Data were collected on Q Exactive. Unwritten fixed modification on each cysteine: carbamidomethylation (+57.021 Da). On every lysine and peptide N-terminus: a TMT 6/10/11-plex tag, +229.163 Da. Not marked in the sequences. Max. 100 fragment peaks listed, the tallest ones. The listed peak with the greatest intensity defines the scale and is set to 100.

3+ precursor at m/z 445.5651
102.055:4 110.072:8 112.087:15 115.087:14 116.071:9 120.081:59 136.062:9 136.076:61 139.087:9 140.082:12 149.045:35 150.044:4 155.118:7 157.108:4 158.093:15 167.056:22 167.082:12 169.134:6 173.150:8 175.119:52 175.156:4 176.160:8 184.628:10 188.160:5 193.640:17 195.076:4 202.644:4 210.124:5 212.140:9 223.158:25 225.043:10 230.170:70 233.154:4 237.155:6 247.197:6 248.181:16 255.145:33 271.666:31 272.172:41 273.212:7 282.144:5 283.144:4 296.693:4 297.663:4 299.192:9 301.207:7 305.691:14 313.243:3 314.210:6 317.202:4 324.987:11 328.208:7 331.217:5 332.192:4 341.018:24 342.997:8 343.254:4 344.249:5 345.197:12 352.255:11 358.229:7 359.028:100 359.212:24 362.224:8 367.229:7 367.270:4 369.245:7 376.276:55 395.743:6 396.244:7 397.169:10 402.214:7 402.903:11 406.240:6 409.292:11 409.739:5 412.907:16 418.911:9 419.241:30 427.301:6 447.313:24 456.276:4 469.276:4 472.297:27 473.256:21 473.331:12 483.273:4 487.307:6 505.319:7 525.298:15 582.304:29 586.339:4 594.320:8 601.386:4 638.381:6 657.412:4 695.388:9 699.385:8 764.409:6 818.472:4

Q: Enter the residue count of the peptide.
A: 8 residues long.

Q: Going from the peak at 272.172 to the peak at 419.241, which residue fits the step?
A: Measured gap 147.069 versus residue mass 147.068: a match to phenylalanine (F).

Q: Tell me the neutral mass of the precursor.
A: First m/z − 1.00728, then × 3: 1333.673 Da.

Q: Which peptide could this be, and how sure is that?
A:
- RSS(ph)LYFPR (0.95)

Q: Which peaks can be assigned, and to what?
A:
  230.170 tag ion
  136.076 Imm-Y
  120.081 Imm-F
  175.119 y1
  272.172 y2
  255.145 y2-17
  271.666 b3-98(2+)
  419.241 y3
  582.304 y4
  193.640 b1(2+)
  412.907 precursor-98(3+)
  112.087 Imm-R-17
  158.093 y1-17
  695.388 y5
  328.208 b4-98(2+)
  402.214 y3-17
  237.155 b2(2+)
  764.409 y6-98
  409.739 b5-98(2+)
  210.124 y3(2+)
  157.108 y1-18
  818.472 b5-98
  483.273 b6-98(2+)
  283.144 y4-17(2+)
  456.276 b2-17

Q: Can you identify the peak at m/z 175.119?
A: Peak m/z 175.119 -> y1: the last residue (R), charge 1+.

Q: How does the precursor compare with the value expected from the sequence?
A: Since the calculated m/z is 445.5655, the error works out to -0.9 ppm.

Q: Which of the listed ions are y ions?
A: y1, y2, y3, y4 and y5.